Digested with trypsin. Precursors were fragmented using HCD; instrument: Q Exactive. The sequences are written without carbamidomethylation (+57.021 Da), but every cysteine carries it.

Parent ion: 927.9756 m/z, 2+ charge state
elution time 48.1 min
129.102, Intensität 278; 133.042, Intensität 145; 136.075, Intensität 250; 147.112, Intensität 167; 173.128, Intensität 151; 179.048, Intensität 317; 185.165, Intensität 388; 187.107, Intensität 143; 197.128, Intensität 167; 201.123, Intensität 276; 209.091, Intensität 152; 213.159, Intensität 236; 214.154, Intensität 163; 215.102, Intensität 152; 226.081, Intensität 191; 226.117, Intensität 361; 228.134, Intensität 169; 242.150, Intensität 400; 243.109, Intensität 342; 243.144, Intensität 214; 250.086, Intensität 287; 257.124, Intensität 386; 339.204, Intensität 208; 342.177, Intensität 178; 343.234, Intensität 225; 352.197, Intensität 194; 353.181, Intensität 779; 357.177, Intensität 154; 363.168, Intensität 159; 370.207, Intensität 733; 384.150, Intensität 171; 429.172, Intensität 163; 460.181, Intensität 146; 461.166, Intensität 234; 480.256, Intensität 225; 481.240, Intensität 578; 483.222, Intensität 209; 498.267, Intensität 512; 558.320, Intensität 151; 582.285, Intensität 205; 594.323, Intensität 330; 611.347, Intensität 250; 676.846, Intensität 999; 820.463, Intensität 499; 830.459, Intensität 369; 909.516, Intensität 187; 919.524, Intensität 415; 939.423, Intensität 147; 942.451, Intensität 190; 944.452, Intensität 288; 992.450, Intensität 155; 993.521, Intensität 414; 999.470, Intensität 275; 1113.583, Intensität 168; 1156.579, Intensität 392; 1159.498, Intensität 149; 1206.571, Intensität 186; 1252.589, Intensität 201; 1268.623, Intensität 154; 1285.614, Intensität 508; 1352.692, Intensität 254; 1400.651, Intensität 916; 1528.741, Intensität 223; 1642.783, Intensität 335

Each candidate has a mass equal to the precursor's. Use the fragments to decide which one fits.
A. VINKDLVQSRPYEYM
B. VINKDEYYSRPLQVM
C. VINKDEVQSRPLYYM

The answer is B. Matched b and y ions: 5 for A, 9 for B and 6 for C.

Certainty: 99%
Peak assignments:
mz,ion
136.075,immonium Y
185.165,a2
213.159,b2
339.204,PLQ internal
830.459,y7
993.521,y8
1156.579,y9
1268.623,b10
1285.614,y10
1400.651,y11
1528.741,y12
1642.783,y13